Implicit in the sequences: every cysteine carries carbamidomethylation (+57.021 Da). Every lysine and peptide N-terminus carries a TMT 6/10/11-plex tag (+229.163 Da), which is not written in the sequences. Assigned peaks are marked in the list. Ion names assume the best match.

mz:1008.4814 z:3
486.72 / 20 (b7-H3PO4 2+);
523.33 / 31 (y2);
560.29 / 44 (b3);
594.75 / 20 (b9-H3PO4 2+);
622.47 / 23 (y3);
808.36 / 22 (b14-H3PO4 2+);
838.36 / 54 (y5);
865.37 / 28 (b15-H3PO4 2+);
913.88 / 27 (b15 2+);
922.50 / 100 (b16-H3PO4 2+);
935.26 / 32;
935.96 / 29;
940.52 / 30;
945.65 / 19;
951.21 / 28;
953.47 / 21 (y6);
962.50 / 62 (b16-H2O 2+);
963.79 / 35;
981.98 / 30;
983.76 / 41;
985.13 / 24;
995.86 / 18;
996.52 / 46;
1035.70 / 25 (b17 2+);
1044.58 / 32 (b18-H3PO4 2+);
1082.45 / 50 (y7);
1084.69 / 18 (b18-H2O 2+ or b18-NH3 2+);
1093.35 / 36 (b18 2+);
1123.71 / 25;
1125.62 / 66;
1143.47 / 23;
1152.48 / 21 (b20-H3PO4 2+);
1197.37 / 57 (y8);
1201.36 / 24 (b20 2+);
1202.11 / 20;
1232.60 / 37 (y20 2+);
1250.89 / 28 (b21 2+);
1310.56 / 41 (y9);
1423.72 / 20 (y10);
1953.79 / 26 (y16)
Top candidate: SSRPS[Phospho]MDSEGGSLLLDEDSEVFK, about even; else SS[Phospho]RPSMDSEGGSLLLDEDSEVFK, less likely; else S[Phospho]SRPSMDSEGGSLLLDEDSEVFK, less likely; else SSRPSMDS[Phospho]EGGSLLLDEDSEVFK, less likely
The site of the modification is ambiguous.
Taxon: Homo sapiens; Measured neutral mass: 3022.422 Da

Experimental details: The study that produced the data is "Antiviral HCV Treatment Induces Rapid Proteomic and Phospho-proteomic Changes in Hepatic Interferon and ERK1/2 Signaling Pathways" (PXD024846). Origin (species): Homo sapiens. The sample: material: liver biopsy; clinical group: chronic hepatitis C virus infection; treatment: before and after direct-acting antiviral therapy mixed in TMT plex. The experiment used Orbitrap Fusion as its mass spectrometer. Low-resolution MS/MS; allow 0.5 m/z on fragment masses.